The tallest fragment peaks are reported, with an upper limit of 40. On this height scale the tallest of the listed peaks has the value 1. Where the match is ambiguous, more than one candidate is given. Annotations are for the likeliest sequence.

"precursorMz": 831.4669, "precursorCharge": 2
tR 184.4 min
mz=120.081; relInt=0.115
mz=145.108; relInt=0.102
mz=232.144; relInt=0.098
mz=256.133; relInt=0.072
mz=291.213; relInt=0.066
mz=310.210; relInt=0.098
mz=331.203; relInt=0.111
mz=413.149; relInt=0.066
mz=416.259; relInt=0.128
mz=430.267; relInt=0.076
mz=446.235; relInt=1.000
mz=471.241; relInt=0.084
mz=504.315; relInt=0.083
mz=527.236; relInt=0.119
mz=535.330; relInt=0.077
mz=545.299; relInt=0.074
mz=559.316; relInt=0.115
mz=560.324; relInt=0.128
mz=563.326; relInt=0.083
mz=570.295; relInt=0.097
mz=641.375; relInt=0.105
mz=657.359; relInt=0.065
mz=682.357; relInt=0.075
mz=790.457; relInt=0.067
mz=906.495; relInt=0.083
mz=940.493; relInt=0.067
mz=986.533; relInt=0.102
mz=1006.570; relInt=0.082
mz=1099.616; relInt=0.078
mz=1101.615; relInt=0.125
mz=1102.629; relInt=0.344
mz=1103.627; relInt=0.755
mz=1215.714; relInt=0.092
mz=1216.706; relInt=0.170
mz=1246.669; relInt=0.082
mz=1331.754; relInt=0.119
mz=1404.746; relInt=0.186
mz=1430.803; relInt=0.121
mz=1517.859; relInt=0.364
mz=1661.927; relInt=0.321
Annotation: 120.081 imm(F); 145.108 cleaved tag; 416.259 b3; 535.330 a4; 545.299 y5; 563.326 b4; 790.457 b6; 986.533 y9; 1099.616 y10; 1246.669 y11; 1404.746 y13; 1661.927 p
Candidates:
1) (itraq4)-ISAFLNLVDDLAAR (fairly high)
Modifications: an iTRAQ 4-plex tag on the N-terminus; Calculated monoisotopic mass: 1660.9270 Da; Mass error: -4.7 ppm; Backbone bonds with an ion: 6 of 13; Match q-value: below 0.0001; Source protein: DNA 3'-5' helicase (uvrD, B7JAK5); Position in protein: 443-456; Species: Acidithiobacillus ferrooxidans; Precursor neutral mass: 1660.919 Da

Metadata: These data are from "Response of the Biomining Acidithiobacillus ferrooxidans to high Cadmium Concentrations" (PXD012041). Material from Acidithiobacillus ferrooxidans ATCC 53993 was analysed. The sample: strain: ATCC 53993; material: cells; itraq mix: control (114), adapted to 100 mM CdSO4 (115), 60 min shock in 75 mM CdSO4 (116). Peptides were generated by digestion with trypsin. For these measurements the instrument was TripleTOF 5600.